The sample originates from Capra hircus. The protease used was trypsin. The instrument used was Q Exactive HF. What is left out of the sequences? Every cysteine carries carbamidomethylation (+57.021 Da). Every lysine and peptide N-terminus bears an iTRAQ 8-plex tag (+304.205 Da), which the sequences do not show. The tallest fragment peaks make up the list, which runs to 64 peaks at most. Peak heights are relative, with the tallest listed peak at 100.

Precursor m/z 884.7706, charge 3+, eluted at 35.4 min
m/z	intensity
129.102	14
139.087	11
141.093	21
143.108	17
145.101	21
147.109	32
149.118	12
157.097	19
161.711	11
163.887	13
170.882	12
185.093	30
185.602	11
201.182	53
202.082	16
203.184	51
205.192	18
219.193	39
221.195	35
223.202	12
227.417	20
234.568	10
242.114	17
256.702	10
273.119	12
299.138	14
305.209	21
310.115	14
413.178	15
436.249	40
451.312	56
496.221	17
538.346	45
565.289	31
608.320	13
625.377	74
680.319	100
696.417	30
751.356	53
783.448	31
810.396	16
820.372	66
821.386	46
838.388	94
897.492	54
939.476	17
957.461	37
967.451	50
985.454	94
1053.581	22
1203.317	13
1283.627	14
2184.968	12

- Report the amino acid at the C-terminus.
  K, lysine.

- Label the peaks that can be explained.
  451.31 = y1 +K, 538.35 = y2 +S, 625.38 = y3 +S, 696.42 = y4 +A, 783.45 = y5 +S, 897.49 = y6 +N, 1053.58 = y8 +GV, 436.25 = b1 +M, 565.29 = b2 +E, 680.32 = b3 +D, 751.36 = b4 +A, 838.39 = b5 +S, 985.45 = b6 +F, 820.37 = b5-H2O, 967.45 = b6-H2O, 2184.97 = b20-NH3, 810.40 = a5, 957.46 = a6, 129.10 = int(GV-CO), 157.10 = int(GV), 185.09 = int(PS), 202.08 = int(NS), 242.11 = int(PSG), 273.12 = int(GNT), 413.18 = int(PSGGN), 305.21 = tag ion

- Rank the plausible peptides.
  {"MEDASFPSGGNTTGVNSASSK": "almost certain, 99%"}

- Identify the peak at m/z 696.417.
  The peak at m/z 696.417 comes from y4, that is, the last 4 residues (ASSK), charge 1+.

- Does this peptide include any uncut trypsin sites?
  Zero missed sites.

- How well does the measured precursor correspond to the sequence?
  m/z (calc) = 884.7726; error = -2.2 ppm.